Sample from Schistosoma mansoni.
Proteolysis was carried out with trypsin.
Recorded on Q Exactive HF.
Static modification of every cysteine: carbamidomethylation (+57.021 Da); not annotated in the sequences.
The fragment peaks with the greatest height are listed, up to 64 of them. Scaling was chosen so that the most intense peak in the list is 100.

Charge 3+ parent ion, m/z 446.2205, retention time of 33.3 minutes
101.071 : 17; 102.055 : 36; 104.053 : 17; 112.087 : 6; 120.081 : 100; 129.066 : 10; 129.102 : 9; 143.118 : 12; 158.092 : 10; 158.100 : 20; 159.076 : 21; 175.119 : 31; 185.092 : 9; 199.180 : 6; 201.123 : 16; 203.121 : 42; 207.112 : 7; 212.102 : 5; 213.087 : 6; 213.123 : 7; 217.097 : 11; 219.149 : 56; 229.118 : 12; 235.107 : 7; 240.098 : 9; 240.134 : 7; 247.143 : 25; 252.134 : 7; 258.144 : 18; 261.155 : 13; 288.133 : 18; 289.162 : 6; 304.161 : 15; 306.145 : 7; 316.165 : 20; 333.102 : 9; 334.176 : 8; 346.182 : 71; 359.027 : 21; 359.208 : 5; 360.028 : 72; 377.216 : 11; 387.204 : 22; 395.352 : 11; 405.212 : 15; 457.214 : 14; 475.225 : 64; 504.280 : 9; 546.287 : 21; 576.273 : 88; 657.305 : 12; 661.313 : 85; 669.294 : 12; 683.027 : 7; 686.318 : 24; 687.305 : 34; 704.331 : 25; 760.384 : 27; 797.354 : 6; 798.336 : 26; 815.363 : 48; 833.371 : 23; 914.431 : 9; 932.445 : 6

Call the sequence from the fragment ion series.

Precursor neutral mass is 1335.640 Da (m/z 446.2205, charge state 3+).

y series, read from the C-terminus, beginning at water plus a proton (19.018):
y1 175.119: +156.101 = R
y2 289.162: +114.043 = N
y3 346.182: +57.020 = G
y4 475.225: +129.043 = E
y5 576.273: +101.048 = T
y6 704.331: +128.058 = Q
y7 833.371: +129.040 = E
y8 932.445: +99.074 = V
Remainder from the last y ion to MH+: 404.20 = residues left unassigned

Starting from a proton (1.007), the b series reads from the N-terminus:
b2 247.143: +246.136 = a gap consistent with F + V
b3 334.176: +87.033 = S
b4 405.212: +71.036 = A
b5 504.280: +99.068 = V

The steps fix [gap 246.136]SAVEQTEGNR, where a mass stands for residues that they leave open.

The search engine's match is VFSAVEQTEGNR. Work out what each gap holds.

246.136: VF, 246.137 by calculation
Whole peptide: calculated 1335.642 Da, measured 1335.640.

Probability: 0.99
Marked peaks: 120.08 F immonium, 576.27 y5, 346.18 y3, 475.23 y4, 219.15 a2, 815.36 y7-H2O, 102.06 E immonium, 687.31 y6-NH3, 175.12 y1, 704.33 y6, 247.14 b2, 686.32 y6-H2O, 833.37 y7, 387.20 b4-H2O, 159.08 int(SA), 316.17 b3-H2O, 258.14 int(SAV), 288.13 int(FSA-H2O), 101.07 Q immonium, 201.12 int(VE-CO), 405.21 b4, 457.21 y4-H2O, 229.12 int(VE), 377.22 a4, 217.10 int(FS-H2O), 158.09 y1-NH3, 504.28 b5, 914.43 y8-H2O, 334.18 b3, 306.15 int(FSA), 207.11 int(FS-CO), 235.11 int(FS), 240.13 int(SAV-H2O), 112.09 R-NH3 immonium, 289.16 y2, 932.45 y8